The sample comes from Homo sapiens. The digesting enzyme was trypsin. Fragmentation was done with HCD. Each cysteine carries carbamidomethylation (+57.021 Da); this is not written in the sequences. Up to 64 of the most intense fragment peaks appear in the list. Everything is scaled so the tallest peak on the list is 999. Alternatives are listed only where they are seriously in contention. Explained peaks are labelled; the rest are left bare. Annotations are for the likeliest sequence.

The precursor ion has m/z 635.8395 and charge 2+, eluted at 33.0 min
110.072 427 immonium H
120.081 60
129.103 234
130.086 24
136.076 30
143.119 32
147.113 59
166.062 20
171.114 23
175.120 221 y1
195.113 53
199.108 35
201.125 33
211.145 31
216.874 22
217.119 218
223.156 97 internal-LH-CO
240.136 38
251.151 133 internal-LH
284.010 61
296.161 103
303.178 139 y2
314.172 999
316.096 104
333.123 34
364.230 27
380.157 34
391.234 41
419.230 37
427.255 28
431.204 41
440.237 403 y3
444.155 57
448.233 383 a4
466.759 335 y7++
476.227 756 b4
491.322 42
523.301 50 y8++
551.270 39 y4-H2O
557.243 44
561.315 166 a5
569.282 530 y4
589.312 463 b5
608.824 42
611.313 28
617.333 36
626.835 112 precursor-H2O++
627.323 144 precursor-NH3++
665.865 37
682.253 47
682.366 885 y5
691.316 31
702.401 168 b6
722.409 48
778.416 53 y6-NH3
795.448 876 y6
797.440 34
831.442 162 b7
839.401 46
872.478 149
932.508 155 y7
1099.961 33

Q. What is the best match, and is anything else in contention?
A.
- [-17.0265]-QNLHLIEHQR - secure, 99%

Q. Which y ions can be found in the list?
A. y1, y2, y3, y4, y5, y6, y7 and y8.

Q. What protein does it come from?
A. Zinc finger protein 354C (ZNF354C, Q86Y25), residues 227 to 236.

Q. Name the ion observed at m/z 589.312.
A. Peak m/z 589.312 -> b5: the first 5 residues (QNLHL), charge 1+.

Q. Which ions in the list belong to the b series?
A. b4, b5, b6 and b7.